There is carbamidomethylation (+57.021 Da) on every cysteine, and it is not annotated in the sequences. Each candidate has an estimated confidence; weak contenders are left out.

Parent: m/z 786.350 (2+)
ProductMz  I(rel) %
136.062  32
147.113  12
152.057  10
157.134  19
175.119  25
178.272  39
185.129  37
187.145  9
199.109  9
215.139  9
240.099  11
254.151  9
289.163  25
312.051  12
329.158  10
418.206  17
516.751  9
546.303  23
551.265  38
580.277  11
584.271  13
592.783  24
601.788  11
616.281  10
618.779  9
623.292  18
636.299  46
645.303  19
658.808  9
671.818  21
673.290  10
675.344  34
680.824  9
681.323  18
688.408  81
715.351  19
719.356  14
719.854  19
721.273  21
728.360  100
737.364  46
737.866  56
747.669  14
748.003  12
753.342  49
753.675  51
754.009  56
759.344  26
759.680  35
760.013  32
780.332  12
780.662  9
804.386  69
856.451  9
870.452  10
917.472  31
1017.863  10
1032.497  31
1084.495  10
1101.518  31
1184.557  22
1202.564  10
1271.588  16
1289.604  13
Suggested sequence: LASTS(+79.97)DIEEKENR (0.98)
Elemental formula: C60H103N18O29P | Explained intensity: 37% | Observed mass: 1570.685 Da | Residues whose order the peaks leave open: L1-A2, S3-S5
Peak identities:
y6 804.386
precursor-98^2 13C 737.866
precursor-98^2 737.364
y9-98^2 551.265
b2 185.129
y5 675.344
y8 1032.497
y7 917.472
y9-98 1101.518
y1 175.119
y2 289.163
y4 546.303
a2 157.134
y11-98^2 645.303
y3 418.206
y11-98 1289.604
y10-98^2 601.788
y10-98 1202.564
y12-98^2 680.824
b3-18 254.151
y8^2 516.751

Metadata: Species listed for the study: Saccharomyces cerevisiae and Homo sapiens. Experimental condition: extract: phosphopeptides (Fe(III)-IMAC enrichment). Source instrument: Orbitrap Fusion Lumos.